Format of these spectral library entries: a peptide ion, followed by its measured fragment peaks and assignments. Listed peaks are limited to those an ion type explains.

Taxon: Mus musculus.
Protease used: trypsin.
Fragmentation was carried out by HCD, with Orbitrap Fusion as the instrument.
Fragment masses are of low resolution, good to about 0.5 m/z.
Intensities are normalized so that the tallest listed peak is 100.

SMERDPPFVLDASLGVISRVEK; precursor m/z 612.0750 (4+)
<pre>
637.5/100 <y12^2>;
887.5/95 <y8>;
693.8/87 <y13^2>;
960.4/86 <b8>;
743.5/60 <y14^2>;
407.2/59 <b7^2>;
1059.6/54 <b9>;
961.4/48 <b8 iso1>;
716.2/44 <b6>;
731.4/43 <y6>;
888.5/42 <y8 iso1>;
579.9/40 <y11^2>;
932.4/38 <a8>;
544.5/37 <y10^2>;
619.2/36 <b5>;
817.0/33 <y15^2>;
531.2/30 <y4>;
358.7/27 <b6^2>;
219.2/27 <b2>;
130.1/25 <y1-NH3>;
201.1/25 <b2-H2O>;
147.2/24 <y1>;
1060.5/23 <b9 iso1>;
310.3/18 <b5^2>;
1087.7/18 <y10>;
357.2/18 <y3-H2O>;
1000.6/18 <y9>;
1158.7/7 <y11>
</pre>
Certainty: very high, 99%

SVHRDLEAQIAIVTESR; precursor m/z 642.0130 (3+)
<pre>
518.9/100 <b9^2>;
775.4/75 <y7>;
591.3/53 <y5>;
704.4/49 <y6>;
776.5/40 <y7 iso1>;
454.8/39 <b8^2>;
159.0/36 <a2>;
1036.5/35 <b9>;
580.4/31 <y15^3>;
610.9/30 <b11^2>;
575.5/30 <b10^2>;
888.6/27 <y8>;
492.3/26 <y4>;
592.4/26 <y5 iso1>;
463.2/24 <b4-NH3>;
908.4/24 <b8>;
419.3/23 <b7^2>;
1037.5/19 <b9 iso1>;
705.4/18 <y6 iso1>;
909.4/15 <b8 iso1>;
244.1/13 <y2-H2O>;
354.8/13 <b6^2>;
262.1/12 <y2>;
298.2/9 <b5^2>;
391.3/7 <y3>;
1220.7/4 <b11>
</pre>
Certainty: very high, 99%

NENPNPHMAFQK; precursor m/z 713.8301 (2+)
<pre>
858.4/100 <y7>;
244.0/99 <b2>;
1069.5/75 <y9>;
129.0/71 <y1-H2O>;
535.3/69 <y9^2>;
859.5/55 <y7 iso1>;
147.1/51 <y1>;
216.1/41 <a2>;
358.2/40 <b3>;
226.1/35 <b2-H2O>;
592.2/34 <y10^2>;
1183.4/22 <y10>;
624.3/20 <y5>;
761.4/19 <y6>;
430.2/18 <y7^2>;
381.3/18 <y6^2>;
493.3/16 <y4>;
1184.5/14 <y10 iso1>;
437.3/12 <b4-H2O>
</pre>
Certainty: very high, 99%

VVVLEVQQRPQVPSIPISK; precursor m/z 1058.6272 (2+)
<pre>
444.3/100 <y4>;
741.4/36 <y7>;
1375.8/35 <b12>;
1376.8/28 <b12 iso1>;
1672.9/27 <b15>;
234.1/26 <y2>;
1674.0/26 <b15 iso1>;
445.2/24 <y4 iso1>;
298.2/22 <b3>;
1051.5/18 <b9>;
959.7/15 <y17^2>;
742.4/15 <y7 iso1>;
540.4/13 <b5>;
199.1/12 <b2>;
1645.0/11 <a15>;
1349.9/9 <y12>;
411.2/9 <b4>;
688.4/9 <b12^2>;
129.1/9 <y1-H2O>;
1477.9/8 <y13>;
216.2/7 <y2-H2O>;
1221.8/7 <y11>;
895.5/6 <b8>
</pre>
Certainty: very high, 99%

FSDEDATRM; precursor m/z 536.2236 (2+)
<pre>
924.3/100 <y8>;
837.3/78 <y7>;
207.1/57 <a2>;
478.2/48 <y4>;
593.2/45 <y5>;
722.3/45 <y6>;
925.3/45 <y8 iso1>;
838.3/33 <y7 iso1>;
235.1/32 <b2>;
594.2/13 <b5>;
217.1/13 <b2-H2O>;
332.1/13 <b3-H2O>;
723.2/13 <y6 iso1>;
350.0/12 <b3>;
906.3/12 <y8-H2O>;
407.2/9 <y3>;
306.1/8 <y2>;
819.3/5 <y7-H2O>
</pre>
Certainty: very high, 99%